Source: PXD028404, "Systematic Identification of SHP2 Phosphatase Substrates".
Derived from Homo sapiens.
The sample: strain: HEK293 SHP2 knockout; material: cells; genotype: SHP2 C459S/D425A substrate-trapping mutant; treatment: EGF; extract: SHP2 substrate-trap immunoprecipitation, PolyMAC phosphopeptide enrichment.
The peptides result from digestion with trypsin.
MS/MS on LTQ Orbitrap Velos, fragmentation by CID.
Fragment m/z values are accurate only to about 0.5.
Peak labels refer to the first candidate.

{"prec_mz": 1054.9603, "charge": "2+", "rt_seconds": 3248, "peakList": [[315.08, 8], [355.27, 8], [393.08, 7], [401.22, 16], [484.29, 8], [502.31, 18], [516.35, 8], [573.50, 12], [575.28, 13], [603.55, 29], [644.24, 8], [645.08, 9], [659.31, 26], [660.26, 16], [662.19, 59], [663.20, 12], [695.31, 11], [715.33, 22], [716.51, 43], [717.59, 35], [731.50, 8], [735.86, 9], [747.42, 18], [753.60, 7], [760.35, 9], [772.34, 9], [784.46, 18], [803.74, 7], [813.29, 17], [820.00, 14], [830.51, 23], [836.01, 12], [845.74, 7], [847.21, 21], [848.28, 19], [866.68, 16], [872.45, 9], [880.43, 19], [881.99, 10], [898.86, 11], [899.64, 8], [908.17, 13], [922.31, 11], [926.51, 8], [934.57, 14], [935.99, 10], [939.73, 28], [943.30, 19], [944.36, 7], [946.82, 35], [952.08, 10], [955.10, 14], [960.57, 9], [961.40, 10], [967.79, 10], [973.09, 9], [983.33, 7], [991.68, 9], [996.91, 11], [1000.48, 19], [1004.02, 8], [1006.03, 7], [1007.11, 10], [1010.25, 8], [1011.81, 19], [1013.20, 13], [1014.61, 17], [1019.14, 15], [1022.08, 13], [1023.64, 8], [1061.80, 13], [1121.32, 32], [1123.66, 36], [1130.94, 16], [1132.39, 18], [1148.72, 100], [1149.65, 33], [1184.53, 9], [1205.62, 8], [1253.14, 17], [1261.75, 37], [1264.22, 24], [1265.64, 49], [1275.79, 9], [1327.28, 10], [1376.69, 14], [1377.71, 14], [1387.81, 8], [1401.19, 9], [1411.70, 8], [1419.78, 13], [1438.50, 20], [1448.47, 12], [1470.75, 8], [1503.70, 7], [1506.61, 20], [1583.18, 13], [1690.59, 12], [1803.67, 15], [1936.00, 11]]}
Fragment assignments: 502.31: y4, 603.55: y5 +T, 716.51: y6 +L, 946.82: y8 +TE, 1148.72: y10 +SD, 1261.75: y11 +L, 1376.69: y12 +D, 960.57: y16 2+, 662.19: b4, 848.28: b6 +AD, 961.40: b7 +L, 1506.61: b12, 644.24: b4-H2O, 715.33: b5-H2O, 943.30: b7-H2O, 1690.59: b14-H2O, 1803.67: b15-H2O, 401.22: b3-H2O or y3, 663.20: b4 isotope, 1149.65: y10 isotope, 1377.71: y12 isotope
Ranking: {"[Acetyl]-M[Oxidation]DNY[Phospho]ADLSDTELTTLLR": 0.99}
Modifications: acetylation on the N-terminus, oxidation on M1 and phosphorylation on Y4
Calculated mass: 2107.9021 Da
Error: +1.9 ppm
Matched intensity: 34%
Source protein: Emerin (EMD, P50402)
Measured neutral mass: 2107.906 Da